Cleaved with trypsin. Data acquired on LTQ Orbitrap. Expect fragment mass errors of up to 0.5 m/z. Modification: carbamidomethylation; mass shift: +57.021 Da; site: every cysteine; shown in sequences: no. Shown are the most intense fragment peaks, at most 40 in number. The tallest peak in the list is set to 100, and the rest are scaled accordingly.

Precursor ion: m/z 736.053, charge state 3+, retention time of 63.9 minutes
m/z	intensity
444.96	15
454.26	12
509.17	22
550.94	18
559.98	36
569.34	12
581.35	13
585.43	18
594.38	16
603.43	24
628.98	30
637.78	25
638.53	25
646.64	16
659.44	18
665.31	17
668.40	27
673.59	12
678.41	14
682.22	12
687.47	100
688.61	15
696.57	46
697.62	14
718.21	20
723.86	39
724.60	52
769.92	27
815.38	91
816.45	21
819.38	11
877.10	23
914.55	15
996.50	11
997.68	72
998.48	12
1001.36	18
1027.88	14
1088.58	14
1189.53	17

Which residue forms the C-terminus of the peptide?
The residue is lysine (K).

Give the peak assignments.
454.26 [y4] | 569.34 [y5 +D] | 668.40 [y6 +V] | 815.38 [y7 +F] | 914.55 [y8 +V] | 1001.36 [y9 +S] | 1088.58 [y10 +S] | 1189.53 [y11 +T] | 997.68 [y18^2+] | 444.96 [b8^2+] | 509.17 [b9^2+ +E] | 559.98 [b10^2+ +T] | 603.43 [b11^2+ +S] | 646.64 [b12^2+ +S] | 696.57 [b13^2+ +V] | 769.92 [b14^2+ +F] | 877.10 [b16^2+ +VD] | 1027.88 [b19^2+ +SLT] | 594.38 [b11-H2O^2+] | 637.78 [b12-H2O^2+] | 687.47 [b13-H2O^2+] | 819.38 [b15^2+ or y15-H2O^2+] | 816.45 [y7 M+1]

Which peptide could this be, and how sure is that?
LVSNHSLHETSSVFVDSLTK(+6) [99%]

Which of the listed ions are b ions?
b8, b9, b10, b11, b12, b13, b14, b16 and b19.

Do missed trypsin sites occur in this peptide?
No, none.

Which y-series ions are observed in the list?
y4, y5, y6, y7, y8, y9, y10, y11 and y18.